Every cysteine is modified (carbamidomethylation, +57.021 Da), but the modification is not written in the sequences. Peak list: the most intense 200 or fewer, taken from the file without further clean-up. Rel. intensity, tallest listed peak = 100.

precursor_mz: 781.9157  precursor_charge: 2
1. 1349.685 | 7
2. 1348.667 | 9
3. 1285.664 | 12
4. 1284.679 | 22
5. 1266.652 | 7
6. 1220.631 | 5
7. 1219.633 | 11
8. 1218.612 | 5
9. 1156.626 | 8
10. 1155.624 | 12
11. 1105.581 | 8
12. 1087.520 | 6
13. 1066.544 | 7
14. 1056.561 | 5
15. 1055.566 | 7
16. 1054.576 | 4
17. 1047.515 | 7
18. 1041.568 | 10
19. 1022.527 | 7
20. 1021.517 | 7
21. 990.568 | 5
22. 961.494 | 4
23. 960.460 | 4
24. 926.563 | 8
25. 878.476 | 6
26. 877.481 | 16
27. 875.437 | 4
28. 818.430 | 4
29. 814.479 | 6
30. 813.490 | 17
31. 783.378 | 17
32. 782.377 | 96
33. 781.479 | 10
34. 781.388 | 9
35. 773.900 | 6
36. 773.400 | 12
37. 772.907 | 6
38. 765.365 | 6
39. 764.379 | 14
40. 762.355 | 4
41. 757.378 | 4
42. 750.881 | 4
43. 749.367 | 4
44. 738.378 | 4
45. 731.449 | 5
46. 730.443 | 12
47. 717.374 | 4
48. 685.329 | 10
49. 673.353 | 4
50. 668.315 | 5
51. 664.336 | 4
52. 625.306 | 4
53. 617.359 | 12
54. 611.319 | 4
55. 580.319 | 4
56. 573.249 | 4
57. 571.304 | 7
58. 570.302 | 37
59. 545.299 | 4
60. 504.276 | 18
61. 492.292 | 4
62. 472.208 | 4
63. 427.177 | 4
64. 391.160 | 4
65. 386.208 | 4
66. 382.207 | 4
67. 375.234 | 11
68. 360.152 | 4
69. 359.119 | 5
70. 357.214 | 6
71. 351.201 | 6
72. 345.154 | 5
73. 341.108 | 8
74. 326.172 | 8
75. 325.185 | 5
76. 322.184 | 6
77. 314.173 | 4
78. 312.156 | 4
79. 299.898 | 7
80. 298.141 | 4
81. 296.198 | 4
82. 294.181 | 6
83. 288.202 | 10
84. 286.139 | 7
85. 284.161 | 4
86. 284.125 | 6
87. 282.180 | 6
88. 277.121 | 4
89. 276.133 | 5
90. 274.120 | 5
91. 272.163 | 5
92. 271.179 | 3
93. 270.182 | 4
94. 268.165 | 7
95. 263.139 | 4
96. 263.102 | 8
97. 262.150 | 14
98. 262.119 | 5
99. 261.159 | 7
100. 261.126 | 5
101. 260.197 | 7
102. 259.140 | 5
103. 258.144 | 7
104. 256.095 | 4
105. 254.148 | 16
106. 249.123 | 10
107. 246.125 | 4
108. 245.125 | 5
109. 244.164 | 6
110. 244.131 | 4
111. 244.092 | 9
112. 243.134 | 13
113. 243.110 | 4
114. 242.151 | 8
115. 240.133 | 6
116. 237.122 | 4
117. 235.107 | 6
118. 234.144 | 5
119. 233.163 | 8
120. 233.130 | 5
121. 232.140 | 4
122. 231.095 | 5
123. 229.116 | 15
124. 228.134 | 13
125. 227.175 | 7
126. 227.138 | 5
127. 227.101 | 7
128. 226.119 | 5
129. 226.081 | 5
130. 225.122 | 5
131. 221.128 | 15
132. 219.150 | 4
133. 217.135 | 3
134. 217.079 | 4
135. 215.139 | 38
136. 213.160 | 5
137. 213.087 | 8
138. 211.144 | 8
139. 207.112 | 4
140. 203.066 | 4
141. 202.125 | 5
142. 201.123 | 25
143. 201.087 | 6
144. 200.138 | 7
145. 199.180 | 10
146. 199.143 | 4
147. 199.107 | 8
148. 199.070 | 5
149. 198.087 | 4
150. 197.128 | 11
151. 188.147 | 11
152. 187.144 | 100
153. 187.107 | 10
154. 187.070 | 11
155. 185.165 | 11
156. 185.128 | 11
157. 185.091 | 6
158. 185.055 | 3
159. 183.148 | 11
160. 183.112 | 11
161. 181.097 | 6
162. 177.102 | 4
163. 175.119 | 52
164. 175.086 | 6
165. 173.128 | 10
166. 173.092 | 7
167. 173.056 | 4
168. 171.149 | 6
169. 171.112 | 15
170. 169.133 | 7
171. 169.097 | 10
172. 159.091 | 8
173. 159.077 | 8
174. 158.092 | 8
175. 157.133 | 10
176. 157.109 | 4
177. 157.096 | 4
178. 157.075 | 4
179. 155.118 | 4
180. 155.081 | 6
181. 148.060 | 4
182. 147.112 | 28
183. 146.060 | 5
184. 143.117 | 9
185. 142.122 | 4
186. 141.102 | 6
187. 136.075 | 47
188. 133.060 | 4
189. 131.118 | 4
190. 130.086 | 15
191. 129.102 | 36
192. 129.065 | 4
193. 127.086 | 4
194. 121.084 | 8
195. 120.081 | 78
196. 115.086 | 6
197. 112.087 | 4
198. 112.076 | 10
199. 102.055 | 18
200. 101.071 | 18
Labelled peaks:
- immonium Q, 101.071
- immonium R-NH3, 112.087
- y1-H2O, 157.109
- y1-NH3, 158.092
- y1, 175.119
- a2, 187.144
- a2 13C, 188.147
- b2-H2O, 197.128
- b2, 215.139
- y2-NH3, 245.125
- y2, 262.150
- b3-H2O, 325.185
- b3-NH3, 326.172
- y6-NH3++, 357.214
- y3, 375.234
- y4, 504.276
- y5, 617.359
- y6, 730.443
- y6 13C, 731.449
- parent-NH3++, 772.907
- y7, 877.481
- y8-CH4SO, 926.563
- y8, 990.568
- y9, 1105.581
- y10, 1219.633
- y10 13C, 1220.631
Best match: TIQNDIM[Oxidation]LLQ[Deamidated]LSR isolated at M+1 [leaning] / TIQ[Deamidated]NDIM[Oxidation]LLQ[Deamidated]LSR [doubtful]
Taxon: Homo sapiens
Measured neutral mass: 1561.817 Da (M+1 peak)

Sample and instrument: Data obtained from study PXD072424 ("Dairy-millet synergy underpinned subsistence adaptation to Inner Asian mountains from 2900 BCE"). Sample organism: Homo sapiens. Recorded for this sample: material: dental calculus; extract: EDTA demineralization, FASP tryptic digest. The proteins underwent trypsin digestion. Acquired on Q Exactive HF.